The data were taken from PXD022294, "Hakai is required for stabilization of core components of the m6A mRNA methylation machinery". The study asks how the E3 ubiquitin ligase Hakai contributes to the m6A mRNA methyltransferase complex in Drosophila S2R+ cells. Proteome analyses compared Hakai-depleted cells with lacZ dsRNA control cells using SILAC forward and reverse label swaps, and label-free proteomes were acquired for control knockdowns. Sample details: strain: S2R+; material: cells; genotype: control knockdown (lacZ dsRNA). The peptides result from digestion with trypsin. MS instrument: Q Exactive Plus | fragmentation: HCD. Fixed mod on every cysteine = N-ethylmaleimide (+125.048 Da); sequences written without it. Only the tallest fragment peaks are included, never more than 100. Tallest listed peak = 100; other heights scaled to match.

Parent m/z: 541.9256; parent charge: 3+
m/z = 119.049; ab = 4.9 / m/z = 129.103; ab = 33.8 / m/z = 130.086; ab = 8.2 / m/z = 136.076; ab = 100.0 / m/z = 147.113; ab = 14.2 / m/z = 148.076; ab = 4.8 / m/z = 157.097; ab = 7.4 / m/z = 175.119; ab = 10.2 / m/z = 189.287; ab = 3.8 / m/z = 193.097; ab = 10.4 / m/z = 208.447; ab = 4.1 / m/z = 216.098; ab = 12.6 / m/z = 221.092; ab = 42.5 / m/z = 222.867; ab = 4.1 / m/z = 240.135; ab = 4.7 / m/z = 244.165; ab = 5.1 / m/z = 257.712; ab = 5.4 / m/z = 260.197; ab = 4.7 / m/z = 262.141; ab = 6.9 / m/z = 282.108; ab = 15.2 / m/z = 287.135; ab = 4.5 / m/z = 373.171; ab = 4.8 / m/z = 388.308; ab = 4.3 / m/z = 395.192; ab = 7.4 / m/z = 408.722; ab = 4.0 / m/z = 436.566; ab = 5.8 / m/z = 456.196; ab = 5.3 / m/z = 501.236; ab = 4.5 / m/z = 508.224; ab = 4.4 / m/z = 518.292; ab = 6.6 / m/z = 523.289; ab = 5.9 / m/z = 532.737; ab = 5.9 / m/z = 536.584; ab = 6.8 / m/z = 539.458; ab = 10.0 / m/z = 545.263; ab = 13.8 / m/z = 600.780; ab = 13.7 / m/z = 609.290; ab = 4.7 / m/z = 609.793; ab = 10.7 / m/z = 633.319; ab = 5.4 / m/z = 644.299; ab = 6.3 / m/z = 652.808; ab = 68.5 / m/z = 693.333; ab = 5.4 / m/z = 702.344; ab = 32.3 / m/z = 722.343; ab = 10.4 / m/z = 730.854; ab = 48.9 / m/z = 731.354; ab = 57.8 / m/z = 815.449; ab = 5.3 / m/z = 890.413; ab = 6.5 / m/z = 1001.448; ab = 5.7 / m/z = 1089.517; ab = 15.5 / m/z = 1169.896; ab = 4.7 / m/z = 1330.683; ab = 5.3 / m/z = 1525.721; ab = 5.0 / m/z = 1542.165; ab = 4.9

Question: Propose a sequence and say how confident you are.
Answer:
- YGVSQAQEQDKQDK (0.99)

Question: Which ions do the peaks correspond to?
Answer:
m/z 136.08: immonium Y
m/z 652.81: y11++
m/z 731.35: y13++ isotope
m/z 730.85: y13++
m/z 221.09: b2
m/z 129.10: y1-H2O
m/z 702.34: y12++
m/z 1089.52: y9
m/z 147.11: y1
m/z 545.26: y9++
m/z 600.78: y10-NH3++
m/z 216.10: internal-SQ
m/z 722.34: y13-NH3++
m/z 193.10: a2
m/z 130.09: y1-NH3
m/z 157.10: internal-GV
m/z 262.14: y2
m/z 518.29: y4
m/z 890.41: y7
m/z 644.30: y11-NH3++
m/z 1001.45: y8-NH3
m/z 693.33: y12-H2O++
m/z 633.32: y5
m/z 373.17: y3-NH3
m/z 609.29: y10++
m/z 287.14: internal-SQA

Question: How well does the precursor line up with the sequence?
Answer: The calculated value is m/z 541.9252, and the resulting error is +0.8 ppm.